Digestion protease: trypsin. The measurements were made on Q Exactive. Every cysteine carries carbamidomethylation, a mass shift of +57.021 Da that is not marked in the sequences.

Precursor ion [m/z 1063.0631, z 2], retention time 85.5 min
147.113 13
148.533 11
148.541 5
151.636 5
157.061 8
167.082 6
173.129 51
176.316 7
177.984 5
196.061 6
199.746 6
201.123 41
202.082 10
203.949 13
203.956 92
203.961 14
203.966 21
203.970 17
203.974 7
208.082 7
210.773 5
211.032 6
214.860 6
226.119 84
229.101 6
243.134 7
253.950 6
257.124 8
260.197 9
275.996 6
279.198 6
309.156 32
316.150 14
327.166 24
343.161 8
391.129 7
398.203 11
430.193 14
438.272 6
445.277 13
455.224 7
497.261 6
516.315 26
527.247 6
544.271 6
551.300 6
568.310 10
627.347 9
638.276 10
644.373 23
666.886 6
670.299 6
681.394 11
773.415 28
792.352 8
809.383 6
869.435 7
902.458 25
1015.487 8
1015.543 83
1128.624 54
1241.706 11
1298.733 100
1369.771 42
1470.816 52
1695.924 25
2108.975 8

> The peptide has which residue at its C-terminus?
K = lysine.

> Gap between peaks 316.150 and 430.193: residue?
The observed gap, 114.043, agrees with the residue mass of asparagine (N), 114.043.

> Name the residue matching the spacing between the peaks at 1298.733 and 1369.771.
The residue matching the gap of 71.038 is alanine (A), residue mass 71.037.

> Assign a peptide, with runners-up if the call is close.
SLDNPQTAGLILEEQANALK [very high, 99%]

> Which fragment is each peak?
m/z 147.113: y1
m/z 260.197: y2
m/z 445.277: y4
m/z 516.315: y5
m/z 644.373: y6
m/z 773.415: y7
m/z 902.458: y8
m/z 1015.543: y9
m/z 1128.624: y10
m/z 1241.706: y11
m/z 1298.733: y12
m/z 1369.771: y13
m/z 1470.816: y14
m/z 1695.924: y16
m/z 201.123: b2
m/z 316.150: b3
m/z 430.193: b4
m/z 527.247: b5
m/z 627.347: y6-NH3
m/z 638.276: b6-NH3
m/z 809.383: b8-H2O
m/z 173.129: a2
m/z 226.119: internal-PQ
m/z 243.134: internal-LE
m/z 257.124: internal-ANA
m/z 309.156: internal-PQT-H2O
m/z 327.166: internal-PQT
m/z 343.161: internal-LDN
m/z 398.203: internal-PQTA
m/z 455.224: internal-PQTAG
m/z 568.310: internal-PQTAGL

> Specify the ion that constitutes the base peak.
What appears at m/z 1298.733 is y12, namely the last 12 residues (GLILEEQANALK), charge 1+.

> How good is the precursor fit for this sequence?
The deviation from the calculated m/z of 1063.0604 is +2.5 ppm.

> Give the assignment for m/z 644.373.
That's y6 at m/z 644.373, in other words the last 6 residues (QANALK), charge 1+.